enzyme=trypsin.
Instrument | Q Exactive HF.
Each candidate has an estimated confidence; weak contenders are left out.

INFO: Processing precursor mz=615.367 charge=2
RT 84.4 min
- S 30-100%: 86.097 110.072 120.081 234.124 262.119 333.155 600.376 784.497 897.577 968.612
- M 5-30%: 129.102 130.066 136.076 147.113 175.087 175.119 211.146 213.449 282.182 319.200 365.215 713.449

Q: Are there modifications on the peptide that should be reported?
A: Modifications to report: none.

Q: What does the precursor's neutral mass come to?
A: 1228.719 Da = 2 × (m/z − 1.00728).

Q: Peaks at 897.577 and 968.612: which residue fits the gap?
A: Taking the difference yields 71.035, in agreement with alanine (A), residue mass 71.037.

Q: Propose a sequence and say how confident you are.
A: {"NFALALPLATAK": "confident"}

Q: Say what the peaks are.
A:
86.10 → imm L/I
120.08 → imm F
129.10 → y1-H2O
147.11 → y1
211.15 → internal LP
234.12 → a2
262.12 → b2
282.18 → internal ALP
319.20 → y3
333.16 → b3
600.38 → y6
713.45 → y7
784.50 → y8
897.58 → y9
968.61 → y10

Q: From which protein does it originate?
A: Hemolysin family protein (PWF71_10455, A0AAJ5V9T6, Microbacterium maritypicum), residues 125 to 136 (not unique: other genes encoding it, 3).

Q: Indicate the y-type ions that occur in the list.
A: y1, y3, y6, y7, y8, y9 and y10.